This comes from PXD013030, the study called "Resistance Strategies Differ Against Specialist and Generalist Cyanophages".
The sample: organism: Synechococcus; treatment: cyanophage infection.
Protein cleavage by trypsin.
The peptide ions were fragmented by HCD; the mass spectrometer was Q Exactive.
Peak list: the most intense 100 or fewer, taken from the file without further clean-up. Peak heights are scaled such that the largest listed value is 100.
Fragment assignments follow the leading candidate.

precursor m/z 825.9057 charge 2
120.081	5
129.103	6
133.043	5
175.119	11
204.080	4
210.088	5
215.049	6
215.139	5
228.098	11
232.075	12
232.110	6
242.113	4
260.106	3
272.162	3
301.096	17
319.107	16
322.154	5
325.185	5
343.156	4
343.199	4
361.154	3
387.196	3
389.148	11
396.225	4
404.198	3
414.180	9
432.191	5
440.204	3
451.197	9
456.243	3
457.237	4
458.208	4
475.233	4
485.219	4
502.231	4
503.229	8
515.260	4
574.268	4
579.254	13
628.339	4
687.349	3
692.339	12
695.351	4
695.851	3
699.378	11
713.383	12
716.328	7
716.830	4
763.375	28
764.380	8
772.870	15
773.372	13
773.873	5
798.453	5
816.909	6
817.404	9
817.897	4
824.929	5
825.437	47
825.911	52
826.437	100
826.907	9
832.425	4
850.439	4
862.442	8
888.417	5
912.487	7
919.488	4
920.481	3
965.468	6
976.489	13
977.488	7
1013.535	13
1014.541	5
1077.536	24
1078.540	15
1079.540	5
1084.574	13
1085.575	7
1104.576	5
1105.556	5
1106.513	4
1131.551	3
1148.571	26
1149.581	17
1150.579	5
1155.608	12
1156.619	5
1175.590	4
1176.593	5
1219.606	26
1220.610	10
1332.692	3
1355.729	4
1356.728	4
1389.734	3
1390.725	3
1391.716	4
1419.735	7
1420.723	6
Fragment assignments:
175.12,y1
322.15,y2
451.20,y3
579.25,y4
692.34,y5
763.38,y6
862.44,y7
976.49,y8
1077.54,y9
1148.57,y10
1219.61,y11
1332.69,y12
1419.74,y13
232.08,b2
319.11,b3
432.19,b4
503.23,b5
574.27,b6
888.42,b9
387.20,y3-CH4SO
515.26,y4-CH4SO
628.34,y5-CH4SO
699.38,y6-CH4SO
912.49,y8-CH4SO
1013.54,y9-CH4SO
1084.57,y10-CH4SO
1131.55,y10-NH3
1155.61,y11-CH4SO
1355.73,y13-CH4SO
301.10,b3-H2O
414.18,b4-H2O
485.22,b5-H2O
204.08,a2
404.20,a4
475.23,a5
272.16,SLA internal
343.20,SLAA internal
361.15,C(+57.02)SL internal
133.04,immonium C(cam)
764.38,y6 13C
977.49,y8 13C
1014.54,y9-CH4SO 13C
1078.54,y9 13C
1079.54,y9 13C2
1085.58,y10-CH4SO 13C
1149.58,y10 13C
1150.58,y10 13C2
1156.62,y11-CH4SO 13C
1220.61,y11 13C
1356.73,y13-CH4SO 13C
Top candidate: AC(+57.02)SLAATNVALQEM(+15.99)R (confidence 99%)
Formula: C66H115N21O24S2 | Monoisotopic mass: 1649.7865 Da | Precursor mass error: +6.2 ppm | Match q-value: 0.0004 | Observed mass: 1649.797 Da